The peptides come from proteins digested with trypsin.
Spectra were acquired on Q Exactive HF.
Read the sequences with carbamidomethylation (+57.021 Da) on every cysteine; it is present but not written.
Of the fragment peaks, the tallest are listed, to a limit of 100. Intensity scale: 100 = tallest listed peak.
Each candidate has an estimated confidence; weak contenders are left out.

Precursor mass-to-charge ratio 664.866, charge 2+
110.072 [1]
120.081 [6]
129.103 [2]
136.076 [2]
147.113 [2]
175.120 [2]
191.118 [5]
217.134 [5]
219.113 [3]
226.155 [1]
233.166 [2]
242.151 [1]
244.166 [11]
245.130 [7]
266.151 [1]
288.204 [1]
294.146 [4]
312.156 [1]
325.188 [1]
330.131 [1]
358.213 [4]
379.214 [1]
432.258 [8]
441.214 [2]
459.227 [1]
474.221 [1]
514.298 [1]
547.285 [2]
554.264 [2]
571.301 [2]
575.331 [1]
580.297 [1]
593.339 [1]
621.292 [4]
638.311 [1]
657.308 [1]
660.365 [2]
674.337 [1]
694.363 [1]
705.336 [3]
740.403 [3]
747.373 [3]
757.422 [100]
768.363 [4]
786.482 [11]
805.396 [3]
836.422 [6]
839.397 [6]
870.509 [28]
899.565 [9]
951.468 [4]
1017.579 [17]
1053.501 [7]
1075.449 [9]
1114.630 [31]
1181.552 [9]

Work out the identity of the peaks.
120.081 imm. F | 175.120 y1 | 217.134 internal PF-CO | 245.130 internal PF | 288.204 y2 | 294.146 b3-H2O | 312.156 b3 | 358.213 internal PFL | 379.214 y7++ | 432.258 y4 | 441.214 b4-H2O | 459.227 b4 | 547.285 y5 | 660.365 y6 | 740.403 y7-NH3 | 757.422 y7 | 870.509 y8 | 1017.579 y9 | 1114.630 y10

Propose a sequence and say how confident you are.
[Acetyl]-ATPFLPLDSGLR [confident]

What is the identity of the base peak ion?
The ion at m/z 757.422 is y7, corresponding to the last 7 residues (PLDSGLR), charge 1+.